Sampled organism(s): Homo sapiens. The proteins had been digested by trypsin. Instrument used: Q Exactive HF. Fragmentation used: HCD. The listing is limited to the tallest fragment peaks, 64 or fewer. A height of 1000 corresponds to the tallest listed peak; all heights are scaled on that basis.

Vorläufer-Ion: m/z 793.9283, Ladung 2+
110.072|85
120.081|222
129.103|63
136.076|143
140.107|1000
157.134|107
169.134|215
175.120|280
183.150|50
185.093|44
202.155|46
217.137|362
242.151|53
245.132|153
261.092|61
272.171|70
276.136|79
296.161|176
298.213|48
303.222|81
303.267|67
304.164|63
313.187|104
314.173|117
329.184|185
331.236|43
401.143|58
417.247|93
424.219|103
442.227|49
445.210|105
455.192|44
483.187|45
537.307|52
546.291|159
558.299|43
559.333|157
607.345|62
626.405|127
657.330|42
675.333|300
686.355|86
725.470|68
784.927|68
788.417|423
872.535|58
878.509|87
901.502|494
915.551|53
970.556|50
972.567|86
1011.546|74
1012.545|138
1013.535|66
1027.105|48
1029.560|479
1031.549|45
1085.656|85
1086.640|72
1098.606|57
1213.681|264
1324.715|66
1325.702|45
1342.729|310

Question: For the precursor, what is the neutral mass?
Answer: Subtract 1.00728 from the m/z and multiply the result by 2: 1585.842 Da.

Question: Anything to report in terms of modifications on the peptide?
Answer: Yes, as follows: propionylation on K4.

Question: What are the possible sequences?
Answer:
- IMEK(+56.03)QLLEELER, 90%

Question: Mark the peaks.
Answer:
ion	m/z
y1	175.120
a2	217.137
internal-QL	242.151
b2	245.132
internal-ME	261.092
internal-EK(+56.03)-18	296.161
y2	304.164
internal-K(+56.03)Q	313.187
internal-EK(+56.03)	314.173
y3	417.247
internal-MEK(+56.03)	445.210
y4	546.291
b4	558.299
y9^2	607.345
y5	675.333
b5	686.355
precursor-18^2	784.927
y6	788.417
y7	901.502
y8-18	1011.546
y8	1029.560
y9	1213.681
y10-18	1324.715
y10-17	1325.702
y10	1342.729

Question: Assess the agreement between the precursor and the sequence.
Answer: The mass error is +2.2 ppm, as the calculated m/z is 793.9265.

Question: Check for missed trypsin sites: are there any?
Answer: No, none.

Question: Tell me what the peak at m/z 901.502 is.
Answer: m/z 901.502, ion y7, the last 7 residues (LLEELER), charge 1+.